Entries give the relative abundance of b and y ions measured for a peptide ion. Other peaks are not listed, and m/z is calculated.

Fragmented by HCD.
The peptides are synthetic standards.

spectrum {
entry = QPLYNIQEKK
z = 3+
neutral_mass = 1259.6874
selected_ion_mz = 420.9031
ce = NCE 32
mz & rel. int. % & label \\
138.11 & 6 & y2++ \\
147.11 & 61 & y1+ \\
266.66 & 3 & y4++ \\
275.21 & 83 & y2+ \\
323.20 & 19 & y5++ \\
339.20 & 6 & b3+ \\
380.22 & 28 & y6++ \\
404.25 & 42 & y3+ \\
461.75 & 69 & y7++ \\
518.30 & 28 & y8++ \\
532.31 & 89 & y4+ \\
557.80 & 14 & b9++ \\
566.82 & 6 & y9++ \\
616.31 & 6 & b5+ \\
645.39 & 69 & y5+ \\
759.44 & 100 & y6+ \\
922.50 & 36 & y7+ \\
1035.58 & 6 & y8+ \\
}

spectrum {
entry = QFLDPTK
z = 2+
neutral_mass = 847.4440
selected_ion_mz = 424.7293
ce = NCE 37
mz & rel. int. % & label \\
147.11 & 36 & y1+ \\
248.16 & 41 & y2+ \\
345.21 & 100 & y3+ \\
460.24 & 16 & y4+ \\
573.32 & 8 & y5+ \\
720.39 & 2 & y6+ \\
}

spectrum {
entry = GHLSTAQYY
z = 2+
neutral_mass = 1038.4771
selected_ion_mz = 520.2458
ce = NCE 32
mz & rel. int. % & label \\
182.08 & 100 & y1+ \\
195.09 & 30 & b2+ \\
284.15 & 10 & b6++ \\
308.17 & 41 & b3+ \\
345.14 & 64 & y2+ \\
348.18 & 4 & b7++ \\
395.20 & 14 & b4+ \\
429.71 & 1 & b8++ \\
496.25 & 13 & b5+ \\
567.29 & 53 & b6+ \\
695.35 & 75 & b7+ \\
858.41 & 12 & b8+ \\
}

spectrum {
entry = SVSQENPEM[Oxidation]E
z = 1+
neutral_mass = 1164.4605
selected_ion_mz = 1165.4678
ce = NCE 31
mz & rel. int. % & label \\
187.11 & 4 & b2+ \\
274.14 & 1 & b3+ \\
295.10 & 27 & y2+ \\
402.20 & 3 & b4+ \\
424.14 & 4 & y3+ \\
521.19 & 100 & y4+ \\
531.24 & 5 & b5+ \\
635.23 & 16 & y5+ \\
645.28 & 5 & b6+ \\
764.28 & 2 & y6+ \\
871.38 & 2 & b8+ \\
892.34 & 1 & y7+ \\
979.37 & 3 & y8+ \\
1018.41 & 2 & b9+ \\
}

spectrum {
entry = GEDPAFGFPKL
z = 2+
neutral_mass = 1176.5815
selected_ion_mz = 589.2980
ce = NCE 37
mz & rel. int. % & label \\
132.10 & 4 & y1+ \\
187.07 & 56 & b2+ \\
260.20 & 21 & y2+ \\
302.10 & 19 & b3+ \\
357.25 & 100 & y3+ \\
399.15 & 4 & b4+ \\
438.75 & 15 & y8++ \\
470.19 & 2 & b5+ \\
504.32 & 11 & y4+ \\
561.34 & 22 & y5+ \\
674.28 & 1 & b7+ \\
708.41 & 34 & y6+ \\
779.45 & 22 & y7+ \\
821.35 & 1 & b8+ \\
876.50 & 41 & y8+ \\
991.52 & 11 & y9+ \\
}

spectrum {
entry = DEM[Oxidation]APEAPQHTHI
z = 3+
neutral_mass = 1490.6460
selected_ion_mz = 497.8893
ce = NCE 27
mz & rel. int. % & label \\
132.10 & 2 & y1+ \\
245.08 & 20 & b2+ \\
269.16 & 4 & y2+ \\
366.69 & 14 & y6++ \\
370.21 & 3 & y3+ \\
392.11 & 25 & b3+ \\
402.21 & 12 & y7++ \\
463.15 & 7 & b4+ \\
466.73 & 3 & y8++ \\
507.27 & 7 & y4+ \\
515.26 & 100 & y9++ \\
550.78 & 41 & y10++ \\
624.30 & 22 & y11++ \\
635.33 & 2 & y5+ \\
689.24 & 2 & b6+ \\
732.38 & 20 & y6+ \\
760.28 & 1 & b7+ \\
803.42 & 8 & y7+ \\
932.46 & 3 & y8+ \\
1029.51 & 9 & y9+ \\
}

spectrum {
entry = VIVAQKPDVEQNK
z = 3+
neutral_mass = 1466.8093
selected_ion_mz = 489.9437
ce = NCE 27
mz & rel. int. % & label \\
147.11 & 2 & y1+ \\
213.16 & 21 & b2+ \\
261.16 & 2 & y2+ \\
312.23 & 2 & b3+ \\
389.21 & 2 & y3+ \\
479.25 & 5 & y8++ \\
518.26 & 2 & y4+ \\
543.28 & 4 & y9++ \\
578.80 & 26 & y10++ \\
617.33 & 4 & y5+ \\
628.34 & 100 & y11++ \\
684.88 & 10 & y12++ \\
829.41 & 33 & y7+ \\
957.50 & 6 & y8+ \\
}

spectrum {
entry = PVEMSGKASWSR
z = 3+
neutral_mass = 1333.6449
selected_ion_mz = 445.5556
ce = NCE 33
mz & rel. int. % & label \\
175.12 & 35 & y1+ \\
197.13 & 30 & b2+ \\
262.15 & 14 & y2+ \\
268.13 & 3 & y4++ \\
326.17 & 23 & b3+ \\
367.70 & 8 & y6++ \\
396.21 & 11 & y7++ \\
400.70 & 2 & b8++ \\
439.73 & 29 & y8++ \\
448.23 & 23 & y3+ \\
457.21 & 4 & b4+ \\
505.25 & 27 & y9++ \\
535.26 & 68 & y4+ \\
569.77 & 35 & y10++ \\
606.30 & 100 & y5+ \\
619.30 & 33 & y11++ \\
729.36 & 3 & b7+ \\
734.39 & 9 & y6+ \\
791.42 & 27 & y7+ \\
878.45 & 48 & y8+ \\
1009.49 & 18 & y9+ \\
}

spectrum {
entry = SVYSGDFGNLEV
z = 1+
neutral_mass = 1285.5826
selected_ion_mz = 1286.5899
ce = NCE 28
mz & rel. int. % & label \\
187.11 & 4 & b2+ \\
247.13 & 3 & y2+ \\
350.17 & 11 & b3+ \\
437.20 & 8 & b4+ \\
531.28 & 4 & y5+ \\
609.25 & 30 & b6+ \\
678.35 & 25 & y6+ \\
756.32 & 18 & b7+ \\
813.34 & 25 & b8+ \\
850.39 & 7 & y8+ \\
927.38 & 35 & b9+ \\
937.43 & 16 & y9+ \\
1040.47 & 100 & b10+ \\
1100.49 & 20 & y10+ \\
1169.51 & 19 & b11+ \\
}

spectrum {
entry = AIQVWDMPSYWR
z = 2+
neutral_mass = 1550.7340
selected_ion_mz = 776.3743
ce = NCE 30
mz & rel. int. % & label \\
175.12 & 7 & y1+ \\
185.13 & 19 & b2+ \\
313.19 & 80 & b3+ \\
361.20 & 7 & y2+ \\
412.26 & 17 & b4+ \\
524.26 & 2 & y3+ \\
598.33 & 4 & b5+ \\
611.29 & 4 & y4+ \\
708.35 & 58 & y5+ \\
713.36 & 2 & b6+ \\
839.39 & 66 & y6+ \\
844.40 & 2 & b7+ \\
954.41 & 53 & y7+ \\
1140.49 & 100 & y8+ \\
1239.56 & 45 & y9+ \\
1367.62 & 8 & y10+ \\
}

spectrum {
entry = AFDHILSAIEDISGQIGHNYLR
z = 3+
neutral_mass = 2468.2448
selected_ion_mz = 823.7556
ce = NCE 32
mz & rel. int. % & label \\
175.12 & 32 & y1+ \\
380.20 & 16 & y6++ \\
436.74 & 11 & y7++ \\
471.20 & 55 & b4+ \\
529.28 & 20 & y9++ \\
565.31 & 29 & y4+ \\
572.80 & 21 & y10++ \\
584.28 & 51 & b5+ \\
606.80 & 19 & b11++ \\
697.37 & 38 & b6+ \\
702.37 & 16 & y5+ \\
751.37 & 14 & y13++ \\
759.39 & 100 & y6+ \\
784.40 & 10 & b7+ \\
843.43 & 15 & y15++ \\
855.44 & 41 & b8+ \\
872.47 & 44 & y7+ \\
886.95 & 34 & y16++ \\
943.49 & 41 & y17++ \\
968.52 & 38 & b9+ \\
1000.03 & 18 & y18++ \\
1000.53 & 27 & y8+ \\
1057.55 & 48 & y9+ \\
1144.59 & 99 & y10+ \\
1212.59 & 44 & b11+ \\
1372.70 & 18 & y12+ \\
1501.74 & 15 & y13+ \\
}

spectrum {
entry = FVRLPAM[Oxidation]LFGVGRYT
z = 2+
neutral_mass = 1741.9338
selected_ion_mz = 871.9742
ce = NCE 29
mz & rel. int. % & label \\
120.07 & 15 & y1+ \\
247.14 & 33 & b2+ \\
283.13 & 26 & y2+ \\
403.25 & 94 & b3+ \\
496.25 & 23 & y4+ \\
516.33 & 35 & b4+ \\
614.31 & 31 & y11++ \\
652.34 & 24 & y6+ \\
670.86 & 17 & y12++ \\
730.91 & 100 & b13++ \\
798.44 & 71 & y14++ \\
799.41 & 22 & y7+ \\
812.45 & 78 & b14++ \\
831.45 & 60 & b7+ \\
912.49 & 26 & y8+ \\
1091.61 & 31 & b9+ \\
1148.63 & 19 & b10+ \\
1227.62 & 63 & y11+ \\
1247.70 & 20 & b11+ \\
}